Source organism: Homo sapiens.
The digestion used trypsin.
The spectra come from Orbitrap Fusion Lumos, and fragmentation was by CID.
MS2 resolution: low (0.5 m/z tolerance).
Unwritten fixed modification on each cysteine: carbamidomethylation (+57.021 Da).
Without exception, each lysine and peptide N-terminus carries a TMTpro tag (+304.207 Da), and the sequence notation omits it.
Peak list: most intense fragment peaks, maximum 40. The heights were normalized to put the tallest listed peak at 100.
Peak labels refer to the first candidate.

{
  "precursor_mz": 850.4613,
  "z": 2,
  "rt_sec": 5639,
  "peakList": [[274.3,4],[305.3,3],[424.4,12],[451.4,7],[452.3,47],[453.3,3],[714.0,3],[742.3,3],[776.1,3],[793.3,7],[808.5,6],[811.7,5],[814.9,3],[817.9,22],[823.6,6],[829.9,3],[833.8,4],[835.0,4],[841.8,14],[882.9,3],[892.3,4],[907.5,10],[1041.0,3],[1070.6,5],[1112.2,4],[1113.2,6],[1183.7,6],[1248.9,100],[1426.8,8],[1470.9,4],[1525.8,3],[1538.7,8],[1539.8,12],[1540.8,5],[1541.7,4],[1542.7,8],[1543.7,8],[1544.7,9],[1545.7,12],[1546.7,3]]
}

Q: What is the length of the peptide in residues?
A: Its length is 11 residues.

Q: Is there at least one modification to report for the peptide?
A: Nope.

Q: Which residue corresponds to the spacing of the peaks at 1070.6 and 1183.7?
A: With a residue mass of 113.1, leucine or isoleucine (L/I) matches the gap of 113.1.

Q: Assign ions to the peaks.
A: y10 (1248.9); b1 (452.3); precursor-H2O 2+ (841.8); a1 (424.4); b5 (907.5); b9 (1426.8); y6 (793.3); b4 (808.5); b7 (1183.7); b6 (1070.6); y2 (274.3); b1 isotope (453.3); b10 (1525.8)

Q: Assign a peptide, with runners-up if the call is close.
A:
- FPCVVYINEVR	high

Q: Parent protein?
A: Protein virilizer homolog (VIRMA, Q69YN4), residues 31 to 41.